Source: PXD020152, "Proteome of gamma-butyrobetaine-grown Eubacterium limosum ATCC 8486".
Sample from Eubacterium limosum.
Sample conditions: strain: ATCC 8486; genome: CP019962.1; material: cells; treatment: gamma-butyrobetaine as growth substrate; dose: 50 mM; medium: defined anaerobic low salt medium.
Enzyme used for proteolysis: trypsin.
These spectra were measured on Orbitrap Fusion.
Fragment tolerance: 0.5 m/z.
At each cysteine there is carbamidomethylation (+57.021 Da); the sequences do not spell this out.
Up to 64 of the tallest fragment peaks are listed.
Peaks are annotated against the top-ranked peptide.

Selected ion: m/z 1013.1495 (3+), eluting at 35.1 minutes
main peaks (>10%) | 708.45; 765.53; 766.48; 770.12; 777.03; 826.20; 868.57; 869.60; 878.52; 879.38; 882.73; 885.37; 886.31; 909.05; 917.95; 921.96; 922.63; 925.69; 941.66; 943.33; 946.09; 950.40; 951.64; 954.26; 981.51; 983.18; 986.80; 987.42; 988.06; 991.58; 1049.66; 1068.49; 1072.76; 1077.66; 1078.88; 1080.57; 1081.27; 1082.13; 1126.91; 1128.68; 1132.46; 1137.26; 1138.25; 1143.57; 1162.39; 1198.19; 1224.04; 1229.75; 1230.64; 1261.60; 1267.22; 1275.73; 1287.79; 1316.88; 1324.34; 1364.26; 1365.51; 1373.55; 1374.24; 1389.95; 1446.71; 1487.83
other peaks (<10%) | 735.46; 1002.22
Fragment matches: [(765.53, "y7"), (885.37, "b9"), (1080.57, "b22^2"), (991.58, "y9"), (1162.39, "y23^2"), (766.48, "y7 M+1"), (708.45, "y6"), (878.52, "y8"), (1137.26, "b23^2"), (1287.79, "b26^2"), (826.20, "y15^2"), (886.31, "b9 M+1")]
Proposed peptides:
  IMVDANAAVGDN(+0.98)GSAVSDETQIIGDEGLFK, probability 35%
  IMVDAN(+0.98)AAVGDNGSAVSDETQIIGDEGLFK, probability 20%
  IMVDANAAVGDNGSAVSDETQ(+0.98)IIGDEGLFK, probability 5%
The peaks do not settle the modification site.
Measured neutral mass: 3036.427 Da